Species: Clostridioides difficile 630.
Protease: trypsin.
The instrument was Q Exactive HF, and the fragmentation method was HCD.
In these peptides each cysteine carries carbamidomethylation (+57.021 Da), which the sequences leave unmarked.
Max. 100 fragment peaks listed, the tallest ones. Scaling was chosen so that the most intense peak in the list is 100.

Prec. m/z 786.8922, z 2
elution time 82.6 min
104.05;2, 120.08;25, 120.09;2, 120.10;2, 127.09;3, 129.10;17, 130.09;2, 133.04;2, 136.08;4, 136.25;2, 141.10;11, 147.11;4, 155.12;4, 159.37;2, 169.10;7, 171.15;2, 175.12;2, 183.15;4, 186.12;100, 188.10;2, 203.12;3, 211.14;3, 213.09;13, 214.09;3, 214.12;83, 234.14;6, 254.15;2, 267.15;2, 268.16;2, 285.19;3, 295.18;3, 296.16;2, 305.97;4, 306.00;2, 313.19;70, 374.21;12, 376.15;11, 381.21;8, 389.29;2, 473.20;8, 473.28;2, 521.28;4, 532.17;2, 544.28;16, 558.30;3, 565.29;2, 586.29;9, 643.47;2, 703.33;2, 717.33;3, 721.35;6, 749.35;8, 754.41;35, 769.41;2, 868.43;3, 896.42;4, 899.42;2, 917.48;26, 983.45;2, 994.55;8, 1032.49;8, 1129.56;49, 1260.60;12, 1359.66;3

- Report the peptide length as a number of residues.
  Length: 13 residues.

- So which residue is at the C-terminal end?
  That is lysine (K).

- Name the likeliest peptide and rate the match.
  - NVVMPDYPIYFSK (prob. 99%)

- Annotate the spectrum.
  {"104.05": "immonium M", "120.08": "immonium F", "129.10": "y1-H2O", "130.09": "y1-NH3", "136.08": "immonium Y", "147.11": "y1", "183.15": "internal-PI-CO", "186.12": "a2", "211.14": "internal-PI", "213.09": "internal-PD", "214.12": "b2", "234.14": "y2", "285.19": "a3", "295.18": "b3-H2O", "296.16": "b3-NH3", "313.19": "b3", "374.21": "internal-YPI", "376.15": "internal-PDY", "381.21": "y3", "473.20": "internal-PDYP", "521.28": "internal-PIYF", "544.28": "y4", "565.29": "y9^2+", "586.29": "internal-PDYPI", "721.35": "y12-NH3^2+", "749.35": "internal-PDYPIY", "754.41": "y6", "917.48": "y7", "1032.49": "y8", "1129.56": "y9", "1260.60": "y10", "1359.66": "y11"}